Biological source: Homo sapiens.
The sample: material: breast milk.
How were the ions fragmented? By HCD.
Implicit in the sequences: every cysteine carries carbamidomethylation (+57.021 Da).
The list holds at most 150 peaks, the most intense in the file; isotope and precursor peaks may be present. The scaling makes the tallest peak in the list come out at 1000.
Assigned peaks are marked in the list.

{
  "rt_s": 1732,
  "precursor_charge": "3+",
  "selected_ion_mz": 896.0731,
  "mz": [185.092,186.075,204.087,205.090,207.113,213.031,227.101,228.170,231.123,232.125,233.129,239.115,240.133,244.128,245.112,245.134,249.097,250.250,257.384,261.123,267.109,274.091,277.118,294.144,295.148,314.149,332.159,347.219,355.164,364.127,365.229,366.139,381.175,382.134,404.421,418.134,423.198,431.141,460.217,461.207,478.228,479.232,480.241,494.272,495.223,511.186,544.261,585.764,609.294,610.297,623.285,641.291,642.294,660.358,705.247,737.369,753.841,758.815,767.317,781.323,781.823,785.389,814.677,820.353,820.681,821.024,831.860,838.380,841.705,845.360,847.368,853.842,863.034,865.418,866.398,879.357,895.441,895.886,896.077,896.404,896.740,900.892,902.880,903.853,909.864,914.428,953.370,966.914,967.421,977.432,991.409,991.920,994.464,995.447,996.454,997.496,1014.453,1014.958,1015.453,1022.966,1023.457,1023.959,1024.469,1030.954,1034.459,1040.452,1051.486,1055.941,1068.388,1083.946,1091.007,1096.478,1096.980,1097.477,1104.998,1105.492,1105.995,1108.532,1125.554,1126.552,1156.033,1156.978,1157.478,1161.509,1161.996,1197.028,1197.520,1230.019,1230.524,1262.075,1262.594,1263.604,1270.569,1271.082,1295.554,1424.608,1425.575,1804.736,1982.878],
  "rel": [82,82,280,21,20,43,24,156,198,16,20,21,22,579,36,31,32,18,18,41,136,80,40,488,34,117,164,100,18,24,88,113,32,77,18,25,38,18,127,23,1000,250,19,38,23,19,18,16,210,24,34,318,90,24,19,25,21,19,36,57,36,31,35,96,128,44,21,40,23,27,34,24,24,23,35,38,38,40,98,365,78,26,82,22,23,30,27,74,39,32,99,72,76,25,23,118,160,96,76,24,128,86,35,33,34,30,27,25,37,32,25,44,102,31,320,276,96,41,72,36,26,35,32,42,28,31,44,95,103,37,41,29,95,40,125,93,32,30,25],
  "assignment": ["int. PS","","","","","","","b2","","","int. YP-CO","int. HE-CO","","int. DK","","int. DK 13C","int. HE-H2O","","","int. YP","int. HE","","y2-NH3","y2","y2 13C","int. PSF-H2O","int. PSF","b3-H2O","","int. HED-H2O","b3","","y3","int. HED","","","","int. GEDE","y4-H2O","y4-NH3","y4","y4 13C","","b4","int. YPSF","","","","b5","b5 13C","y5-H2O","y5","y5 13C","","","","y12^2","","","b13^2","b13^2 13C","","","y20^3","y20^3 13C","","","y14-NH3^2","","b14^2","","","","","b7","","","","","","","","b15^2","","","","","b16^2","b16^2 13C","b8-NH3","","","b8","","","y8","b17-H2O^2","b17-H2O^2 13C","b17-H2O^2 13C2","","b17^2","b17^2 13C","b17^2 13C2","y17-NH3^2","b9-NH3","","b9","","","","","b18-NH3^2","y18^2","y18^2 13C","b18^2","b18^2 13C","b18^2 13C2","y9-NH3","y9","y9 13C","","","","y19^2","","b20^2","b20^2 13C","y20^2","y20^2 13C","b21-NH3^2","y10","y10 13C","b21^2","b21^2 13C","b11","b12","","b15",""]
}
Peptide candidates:
1) VKHEDQ[Deamidated]QQGEDEHQDKIYPSFQ, probability 40%
2) VKHEDQQ[Deamidated]QGEDEHQDKIYPSFQ, probability 40%
3) VKHEDQQQ[Deamidated]GEDEHQDKIYPSFQ, probability 20%
The peaks do not settle the modification site.
From protein: Beta-casein (CSN2, P05814); Protein positions: 39-60; Protein's organism: Homo sapiens